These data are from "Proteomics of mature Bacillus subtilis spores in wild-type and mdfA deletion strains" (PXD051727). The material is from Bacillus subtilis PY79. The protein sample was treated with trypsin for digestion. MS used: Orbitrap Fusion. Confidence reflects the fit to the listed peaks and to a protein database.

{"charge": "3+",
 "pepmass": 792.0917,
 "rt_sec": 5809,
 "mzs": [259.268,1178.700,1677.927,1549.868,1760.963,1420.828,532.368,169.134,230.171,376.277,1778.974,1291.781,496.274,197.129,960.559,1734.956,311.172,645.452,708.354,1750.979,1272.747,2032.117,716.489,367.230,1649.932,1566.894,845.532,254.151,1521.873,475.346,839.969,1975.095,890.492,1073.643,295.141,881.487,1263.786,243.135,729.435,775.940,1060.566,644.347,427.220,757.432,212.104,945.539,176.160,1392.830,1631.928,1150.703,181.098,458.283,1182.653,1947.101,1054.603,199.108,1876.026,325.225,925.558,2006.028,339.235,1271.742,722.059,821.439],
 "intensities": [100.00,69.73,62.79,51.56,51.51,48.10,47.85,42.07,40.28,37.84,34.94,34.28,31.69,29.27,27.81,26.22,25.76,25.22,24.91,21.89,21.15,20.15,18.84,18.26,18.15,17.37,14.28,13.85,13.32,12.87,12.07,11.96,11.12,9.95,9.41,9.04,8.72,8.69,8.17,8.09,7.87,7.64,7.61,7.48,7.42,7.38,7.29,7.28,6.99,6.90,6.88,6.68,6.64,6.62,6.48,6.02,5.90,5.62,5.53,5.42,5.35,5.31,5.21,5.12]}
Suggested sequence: [TMT6plex]-IN[Deamidated]GEIVTPM[Oxidation]LN[Deamidated]GSILEGITR, tentative
Assignments: 230.171 is tag ion | 458.283 is b2 | 644.347 is b4 | 729.435 is a5 | 757.432 is b5 | 945.539 is y9 | 1054.603 is b8 | 1060.566 is y10